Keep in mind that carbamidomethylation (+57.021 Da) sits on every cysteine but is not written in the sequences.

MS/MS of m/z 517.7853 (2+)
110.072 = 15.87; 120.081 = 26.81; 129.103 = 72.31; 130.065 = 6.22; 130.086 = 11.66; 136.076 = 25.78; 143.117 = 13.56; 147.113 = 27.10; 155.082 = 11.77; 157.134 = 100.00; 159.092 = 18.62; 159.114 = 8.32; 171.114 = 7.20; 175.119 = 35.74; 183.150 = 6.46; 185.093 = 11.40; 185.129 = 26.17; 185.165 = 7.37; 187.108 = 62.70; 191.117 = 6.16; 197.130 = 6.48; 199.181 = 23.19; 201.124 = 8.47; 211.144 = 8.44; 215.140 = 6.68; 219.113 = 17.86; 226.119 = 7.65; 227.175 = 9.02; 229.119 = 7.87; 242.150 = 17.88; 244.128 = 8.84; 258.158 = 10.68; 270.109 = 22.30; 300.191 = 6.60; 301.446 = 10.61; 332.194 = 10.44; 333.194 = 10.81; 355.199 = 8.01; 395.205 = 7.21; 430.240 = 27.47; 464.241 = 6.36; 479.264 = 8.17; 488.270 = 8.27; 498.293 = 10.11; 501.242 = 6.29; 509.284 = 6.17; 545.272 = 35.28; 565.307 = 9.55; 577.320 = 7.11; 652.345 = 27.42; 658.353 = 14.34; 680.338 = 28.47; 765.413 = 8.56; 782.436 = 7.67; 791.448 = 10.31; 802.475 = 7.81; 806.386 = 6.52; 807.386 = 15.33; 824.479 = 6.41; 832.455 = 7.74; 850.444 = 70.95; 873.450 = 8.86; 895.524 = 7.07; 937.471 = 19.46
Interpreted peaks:
y1 +K	147.113
y3 +NA	332.194
y4 +F	479.264
y6 +SN	680.338
y8 +GL	850.444
b2 +AI	185.129
b3 +G	242.150
y1-H2O	129.103
y1-NH3	130.086
y2-NH3	201.124
a2	157.134
imm F	120.081
Call: AIGLSNFNAK
ID confidence: 99%
Molecular formula: C46H75N13O14
From protein: Aldo-keto reductase family 1 member A1-A (akr1a1a, Q6AZW2)
Organism: Danio rerio
Observed mass: 1033.556 Da
Order taken from the database: A1-I2, S5-N6, N8-A9

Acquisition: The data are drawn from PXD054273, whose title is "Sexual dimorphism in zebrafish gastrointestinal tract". In terms of species, the sample is from Danio rerio. Recorded for this sample: material: gastrointestinal tract. Digestion of the proteins employed trypsin. The mass spectrometer used was Q Exactive HF, with HCD as the fragmentation method.